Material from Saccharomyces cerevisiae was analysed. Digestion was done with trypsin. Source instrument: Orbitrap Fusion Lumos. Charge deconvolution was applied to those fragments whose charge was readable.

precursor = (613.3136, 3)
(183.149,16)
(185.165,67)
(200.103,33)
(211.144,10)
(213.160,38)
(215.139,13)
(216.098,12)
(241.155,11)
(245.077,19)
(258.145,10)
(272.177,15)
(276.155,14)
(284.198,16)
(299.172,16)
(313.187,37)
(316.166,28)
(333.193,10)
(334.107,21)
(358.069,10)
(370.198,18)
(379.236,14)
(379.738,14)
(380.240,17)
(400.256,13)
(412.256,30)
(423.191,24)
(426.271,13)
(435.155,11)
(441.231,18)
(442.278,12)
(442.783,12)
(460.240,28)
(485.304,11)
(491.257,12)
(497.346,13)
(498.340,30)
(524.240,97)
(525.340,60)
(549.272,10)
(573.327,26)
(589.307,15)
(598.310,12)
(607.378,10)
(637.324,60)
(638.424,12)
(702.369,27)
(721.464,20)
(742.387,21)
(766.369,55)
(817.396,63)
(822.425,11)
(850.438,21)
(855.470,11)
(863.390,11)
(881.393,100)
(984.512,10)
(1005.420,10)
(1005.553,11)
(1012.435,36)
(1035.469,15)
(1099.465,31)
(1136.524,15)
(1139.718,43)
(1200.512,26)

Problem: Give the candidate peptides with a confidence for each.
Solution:
- IVAQLLTSMDELTM(ox)EK, firm

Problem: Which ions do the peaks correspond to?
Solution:
* 185.17 = a2
* 200.10 = int(AQ)
* 213.16 = b2
* 215.14 = int(LT)
* 245.08 = int(DE)
* 258.15 = y2-18
* 276.16 = y2
* 284.20 = b3
* 299.17 = int(VAQ)
* 313.19 = int(AQL)
* 334.11 = int(SMD)
* 412.26 = b4
* 423.19 = y3
* 426.27 = int(AQLL)
* 435.16 = int(TSMD)
* 460.24 = y4-64
* 497.35 = a5
* 524.24 = y4
* 525.34 = b5
* 573.33 = y5-64
* 637.32 = y5
* 638.42 = b6
* 702.37 = y6-64
* 721.46 = b7-18
* 766.37 = y6
* 817.40 = y7-64
* 863.39 = y7-18
* 881.39 = y7
* 1012.44 = y8
* 1035.47 = y9-64
* 1099.47 = y9
* 1200.51 = y10